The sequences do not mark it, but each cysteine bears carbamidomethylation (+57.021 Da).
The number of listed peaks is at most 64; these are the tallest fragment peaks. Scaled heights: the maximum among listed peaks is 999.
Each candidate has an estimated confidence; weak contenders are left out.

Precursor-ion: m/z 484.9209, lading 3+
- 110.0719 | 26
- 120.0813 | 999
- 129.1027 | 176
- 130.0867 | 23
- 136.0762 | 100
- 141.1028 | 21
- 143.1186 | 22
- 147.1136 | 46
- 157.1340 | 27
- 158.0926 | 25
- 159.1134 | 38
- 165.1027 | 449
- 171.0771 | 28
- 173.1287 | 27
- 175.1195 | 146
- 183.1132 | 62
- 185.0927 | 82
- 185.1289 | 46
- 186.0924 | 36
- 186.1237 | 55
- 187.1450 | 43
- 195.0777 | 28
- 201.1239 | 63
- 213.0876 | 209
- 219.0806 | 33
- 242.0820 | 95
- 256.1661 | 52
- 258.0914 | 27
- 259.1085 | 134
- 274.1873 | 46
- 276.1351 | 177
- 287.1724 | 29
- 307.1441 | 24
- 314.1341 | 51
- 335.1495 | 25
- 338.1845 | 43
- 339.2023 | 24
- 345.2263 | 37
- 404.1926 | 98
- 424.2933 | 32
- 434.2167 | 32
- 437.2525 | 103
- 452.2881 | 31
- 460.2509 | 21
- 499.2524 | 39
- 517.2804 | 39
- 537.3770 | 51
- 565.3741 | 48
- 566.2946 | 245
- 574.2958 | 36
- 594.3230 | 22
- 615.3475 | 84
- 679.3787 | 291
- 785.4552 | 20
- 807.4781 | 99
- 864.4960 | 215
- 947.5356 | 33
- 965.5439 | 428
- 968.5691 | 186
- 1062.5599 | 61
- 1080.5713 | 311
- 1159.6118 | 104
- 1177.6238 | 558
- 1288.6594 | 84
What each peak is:
- 175.1195: y1
- 338.1845: y2
- 437.2525: y3
- 566.2946: y4
- 679.3787: y5
- 807.4781: y6
- 864.4960: y7
- 965.5439: y8
- 1080.5713: y9
- 1177.6238: y10
- 276.1351: b2
- 158.0926: y1-NH3
- 947.5356: y8-H2O
- 1062.5599: y9-H2O
- 1159.6118: y10-H2O
- 1288.6594: y11-NH3
- 259.1085: b2-NH3
- 185.0927: internal PD-CO
- 186.1237: internal GK
- 213.0876: internal PD
- 287.1724: internal TGK
- 314.1341: internal PDT
- 499.2524: internal PDTGK
- 120.0813: Imm-F
- 136.0762: Imm-Y
Possible sequences:
* FQPDTGKIEVYR (confidence 0.99)
Mods: none
Calculated mass: 1451.7409 Da
Mass error: -0.0 ppm
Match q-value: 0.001
Species: Sordaria macrospora
Termini: one end was not made by the enzyme
Order taken from the database: F1-Q2

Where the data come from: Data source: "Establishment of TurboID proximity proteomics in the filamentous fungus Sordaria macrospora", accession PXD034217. The sample was taken from Sordaria macrospora. Sample conditions: material: mycelium; medium: Sordaria Westergaard's medium with 50 nM biotin and 40 mg/L arginine; time: 4 days growth; treatment: biotin boost 10 µM, 30 min; extract: biotin affinity purification (Strep-Tactin). Digestion: trypsin. Instrument: Q Exactive HF. The peak lists were processed by MaxQuant, which moves fragments of known charge to their 1+ m/z.